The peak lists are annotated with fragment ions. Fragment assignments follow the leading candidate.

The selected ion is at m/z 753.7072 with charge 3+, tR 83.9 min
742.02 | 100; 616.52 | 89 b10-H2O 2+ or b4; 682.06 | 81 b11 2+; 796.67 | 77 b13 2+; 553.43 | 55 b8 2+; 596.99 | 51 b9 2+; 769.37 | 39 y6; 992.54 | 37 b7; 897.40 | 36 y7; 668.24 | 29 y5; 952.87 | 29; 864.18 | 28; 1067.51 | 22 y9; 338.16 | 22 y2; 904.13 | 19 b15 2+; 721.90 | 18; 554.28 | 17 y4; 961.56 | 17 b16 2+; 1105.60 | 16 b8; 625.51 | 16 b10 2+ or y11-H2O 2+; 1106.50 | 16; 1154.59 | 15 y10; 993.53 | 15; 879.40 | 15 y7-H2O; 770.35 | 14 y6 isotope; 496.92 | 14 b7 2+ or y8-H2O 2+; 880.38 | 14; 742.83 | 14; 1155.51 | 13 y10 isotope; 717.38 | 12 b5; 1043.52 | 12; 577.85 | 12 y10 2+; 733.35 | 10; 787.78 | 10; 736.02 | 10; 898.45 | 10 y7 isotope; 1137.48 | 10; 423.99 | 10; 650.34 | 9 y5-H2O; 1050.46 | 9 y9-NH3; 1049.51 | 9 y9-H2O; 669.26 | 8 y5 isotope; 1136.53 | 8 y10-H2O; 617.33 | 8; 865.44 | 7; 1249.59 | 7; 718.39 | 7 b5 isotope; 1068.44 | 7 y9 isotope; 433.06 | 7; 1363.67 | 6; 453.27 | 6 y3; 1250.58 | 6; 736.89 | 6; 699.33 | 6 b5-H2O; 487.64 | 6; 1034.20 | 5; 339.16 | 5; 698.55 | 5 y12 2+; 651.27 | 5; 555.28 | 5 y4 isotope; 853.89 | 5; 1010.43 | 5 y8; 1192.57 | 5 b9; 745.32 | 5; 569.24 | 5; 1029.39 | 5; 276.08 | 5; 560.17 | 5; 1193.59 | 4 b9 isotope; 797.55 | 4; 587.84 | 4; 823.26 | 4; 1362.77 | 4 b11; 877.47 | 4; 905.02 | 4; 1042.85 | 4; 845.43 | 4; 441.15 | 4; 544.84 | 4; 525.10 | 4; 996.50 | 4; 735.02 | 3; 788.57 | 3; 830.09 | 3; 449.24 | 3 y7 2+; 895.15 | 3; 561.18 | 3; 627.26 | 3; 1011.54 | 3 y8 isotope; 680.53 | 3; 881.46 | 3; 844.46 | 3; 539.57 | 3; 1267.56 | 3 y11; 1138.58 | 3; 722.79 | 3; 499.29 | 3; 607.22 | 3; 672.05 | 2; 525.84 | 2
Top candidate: (tmt)-GEEATFQISGLQTNTDYR
Confidence in the match: almost certain, 99%
Also possible: -
PTMs: a TMT 6/10/11-plex tag on the N-terminus
Formula: C94[13C]4H152N25[15N]O35
Cleavages seen: 12 of 17
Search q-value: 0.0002
Taxon: Homo sapiens
Neutral mass: 2258.100 Da
Stretches of unproven order: G1-T5, Y17-R18

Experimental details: The biological material was derived from Homo sapiens. Digested with trypsin. Acquired on Orbitrap Fusion Lumos with CID. Fragment tolerance: 0.5 m/z.